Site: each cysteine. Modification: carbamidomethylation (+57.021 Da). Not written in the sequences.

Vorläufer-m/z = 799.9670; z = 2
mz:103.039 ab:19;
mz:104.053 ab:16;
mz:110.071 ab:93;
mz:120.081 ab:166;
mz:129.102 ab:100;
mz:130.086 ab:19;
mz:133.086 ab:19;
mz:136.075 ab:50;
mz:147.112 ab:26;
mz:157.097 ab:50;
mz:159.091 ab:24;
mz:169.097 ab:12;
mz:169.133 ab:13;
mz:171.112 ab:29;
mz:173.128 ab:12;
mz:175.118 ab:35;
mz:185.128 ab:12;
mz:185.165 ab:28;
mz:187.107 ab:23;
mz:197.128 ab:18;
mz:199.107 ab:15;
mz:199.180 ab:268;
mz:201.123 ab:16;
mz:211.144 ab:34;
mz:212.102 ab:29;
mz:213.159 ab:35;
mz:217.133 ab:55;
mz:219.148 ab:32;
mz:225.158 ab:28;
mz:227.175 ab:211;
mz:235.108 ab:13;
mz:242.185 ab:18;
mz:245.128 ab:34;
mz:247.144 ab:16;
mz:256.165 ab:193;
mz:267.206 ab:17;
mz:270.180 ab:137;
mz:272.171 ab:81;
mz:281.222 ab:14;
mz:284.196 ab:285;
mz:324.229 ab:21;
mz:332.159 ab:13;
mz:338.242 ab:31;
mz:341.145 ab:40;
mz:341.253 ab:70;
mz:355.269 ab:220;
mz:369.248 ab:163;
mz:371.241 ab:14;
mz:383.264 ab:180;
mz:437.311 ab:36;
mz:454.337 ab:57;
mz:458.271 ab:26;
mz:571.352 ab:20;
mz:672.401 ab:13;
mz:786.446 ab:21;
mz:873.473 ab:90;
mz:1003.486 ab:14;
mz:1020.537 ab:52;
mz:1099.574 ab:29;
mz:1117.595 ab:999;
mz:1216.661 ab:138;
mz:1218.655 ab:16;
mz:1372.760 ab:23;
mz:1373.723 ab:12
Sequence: LIGVVPFSNTLSVPR, probability 0.99
Mass error: +0.2 ppm
Matched intensity: 81%
Bonds covered: 13 of 14
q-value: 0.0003
Stretches of unproven order: none
Fragment matches:
120.08  imm. F
129.10  int(GV-CO)
157.10  int(GV)
169.10  int(SV-H2O)
169.13  int(VP-CO)
171.11  int(IG)
173.13  int(LS-CO)
175.12  y1
187.11  int(SV)
197.13  int(VP)
199.18  a2
201.12  int(LS)
217.13  int(PF-CO)
227.18  b2
235.11  int(FS)
245.13  int(PF)
256.17  int(GVV)
270.18  int(IGV)
272.17  y2
284.20  b3
332.16  int(PFS)
355.27  a4
369.25  int(IGVV)
371.24  y3
383.26  b4
458.27  y4
571.35  y5
672.40  y6
786.45  y7
873.47  y8
1020.54  y9
1117.60  y10
1216.66  y11
1372.76  y13

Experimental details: The enzyme used for digestion was trypsin. Instrument: Q Exactive. Multiply charged fragments may be listed at their singly charged m/z, since the data were charge-deconvoluted.